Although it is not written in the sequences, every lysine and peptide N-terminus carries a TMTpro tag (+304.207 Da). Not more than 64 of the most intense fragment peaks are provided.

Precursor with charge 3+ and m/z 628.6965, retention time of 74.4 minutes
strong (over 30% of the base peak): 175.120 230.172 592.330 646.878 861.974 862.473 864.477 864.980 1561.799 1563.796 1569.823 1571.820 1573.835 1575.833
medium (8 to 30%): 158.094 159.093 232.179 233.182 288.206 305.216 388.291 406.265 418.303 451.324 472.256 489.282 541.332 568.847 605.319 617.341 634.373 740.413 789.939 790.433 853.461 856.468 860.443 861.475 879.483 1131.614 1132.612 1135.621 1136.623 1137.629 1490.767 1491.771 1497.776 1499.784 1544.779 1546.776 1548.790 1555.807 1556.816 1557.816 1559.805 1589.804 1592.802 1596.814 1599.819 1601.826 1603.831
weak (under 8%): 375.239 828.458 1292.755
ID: TADKGWQNSIR (secure, 99%)
Modifications: only the fixed ones
Molecular formula: C70[13C]14H136N20[15N]4O24
Calculated monoisotopic mass: 1883.0510 Da
Explained intensity: 26%
Backbone bonds with an ion: 9 of 10
Residues the ladder does not order: A2-D3
Labelled peaks: [(175.120, "y1"), (288.206, "y2"), (375.239, "y3"), (489.282, "y4"), (617.341, "y5"), (860.443, "y7"), (1292.755, "y8"), (646.878, "y8++"), (406.265, "b1"), (592.330, "b3"), (541.332, "b5++"), (634.373, "b6++"), (158.094, "y1-NH3"), (472.256, "y4-NH3"), (789.939, "b9-H2O++"), (790.433, "b9-NH3++"), (159.093, "W immonium"), (305.216, "tag ion")]

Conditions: This one is from Mus musculus. Sample details: run type: fraction series; material: hippocampus; fraction: 6. The proteins underwent trypsin digestion. Recorded with HCD fragmentation (instrument: Orbitrap Exploris 480).